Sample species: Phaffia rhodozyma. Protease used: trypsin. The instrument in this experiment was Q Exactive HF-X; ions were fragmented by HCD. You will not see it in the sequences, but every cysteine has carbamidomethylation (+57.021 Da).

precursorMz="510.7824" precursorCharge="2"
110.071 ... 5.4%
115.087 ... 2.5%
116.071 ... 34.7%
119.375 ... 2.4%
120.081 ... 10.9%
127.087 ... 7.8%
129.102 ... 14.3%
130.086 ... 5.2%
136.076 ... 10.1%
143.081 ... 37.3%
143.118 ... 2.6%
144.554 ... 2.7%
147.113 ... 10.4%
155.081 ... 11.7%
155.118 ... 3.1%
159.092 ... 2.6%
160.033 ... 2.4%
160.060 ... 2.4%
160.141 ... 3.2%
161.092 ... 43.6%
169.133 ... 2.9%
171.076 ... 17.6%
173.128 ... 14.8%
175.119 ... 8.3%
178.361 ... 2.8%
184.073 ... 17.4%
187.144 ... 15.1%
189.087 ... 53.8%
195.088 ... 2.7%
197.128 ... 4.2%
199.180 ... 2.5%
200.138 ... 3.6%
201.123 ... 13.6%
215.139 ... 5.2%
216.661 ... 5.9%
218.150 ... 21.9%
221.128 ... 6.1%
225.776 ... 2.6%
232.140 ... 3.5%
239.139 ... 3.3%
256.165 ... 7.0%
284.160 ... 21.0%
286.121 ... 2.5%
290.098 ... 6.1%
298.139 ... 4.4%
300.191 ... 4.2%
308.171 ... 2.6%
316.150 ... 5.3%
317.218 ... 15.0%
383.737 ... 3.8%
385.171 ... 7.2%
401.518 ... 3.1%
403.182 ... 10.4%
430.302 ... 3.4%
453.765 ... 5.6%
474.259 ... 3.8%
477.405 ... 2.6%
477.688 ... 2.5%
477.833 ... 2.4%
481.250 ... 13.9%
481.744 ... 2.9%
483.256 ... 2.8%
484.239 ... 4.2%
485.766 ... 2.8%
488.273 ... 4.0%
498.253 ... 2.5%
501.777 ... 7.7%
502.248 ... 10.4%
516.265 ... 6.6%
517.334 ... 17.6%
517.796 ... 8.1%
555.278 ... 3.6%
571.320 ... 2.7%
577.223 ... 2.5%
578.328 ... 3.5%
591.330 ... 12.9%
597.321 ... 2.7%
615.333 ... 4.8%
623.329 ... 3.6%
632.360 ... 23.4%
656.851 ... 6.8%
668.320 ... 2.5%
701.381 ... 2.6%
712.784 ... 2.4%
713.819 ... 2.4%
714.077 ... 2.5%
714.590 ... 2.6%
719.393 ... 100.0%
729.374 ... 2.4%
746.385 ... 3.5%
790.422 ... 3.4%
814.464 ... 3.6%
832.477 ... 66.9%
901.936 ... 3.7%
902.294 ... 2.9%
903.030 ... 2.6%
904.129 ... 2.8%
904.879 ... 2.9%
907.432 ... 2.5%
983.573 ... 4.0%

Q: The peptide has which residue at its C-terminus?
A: Lysine, i.e. K.

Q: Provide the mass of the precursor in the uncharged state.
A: Subtract 1.00728 from the m/z and multiply the result by 2: 1019.550 Da.

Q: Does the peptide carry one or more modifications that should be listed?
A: No modification to report.

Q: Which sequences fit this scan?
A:
* STLSDSLVAK | 0.99

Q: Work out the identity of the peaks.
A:
m/z 129.102: y1-H2O
m/z 130.086: y1-NH3
m/z 147.113: y1
m/z 161.092: a2
m/z 171.076: b2-H2O
m/z 187.144: internal TL-CO
m/z 189.087: b2
m/z 197.128: internal TL-H2O
m/z 200.138: y2-H2O
m/z 201.123: y2-NH3
m/z 215.139: internal TL
m/z 218.150: y2
m/z 284.160: b3-H2O
m/z 290.098: internal SDS
m/z 298.139: internal LSD-H2O
m/z 300.191: y3-NH3
m/z 308.171: y6-NH3 2+
m/z 316.150: internal LSD
m/z 317.218: y3
m/z 403.182: internal LSDS
m/z 430.302: y4
m/z 501.777: precursor-H2O 2+
m/z 517.334: y5
m/z 615.333: y6-NH3
m/z 632.360: y6
m/z 701.381: y7-H2O
m/z 719.393: y7
m/z 814.464: y8-H2O
m/z 832.477: y8

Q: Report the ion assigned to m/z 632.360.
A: It is y6 at m/z 632.360: the last 6 residues (DSLVAK), charge 1+.

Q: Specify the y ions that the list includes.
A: y1, y2, y3, y4, y5, y6, y7 and y8.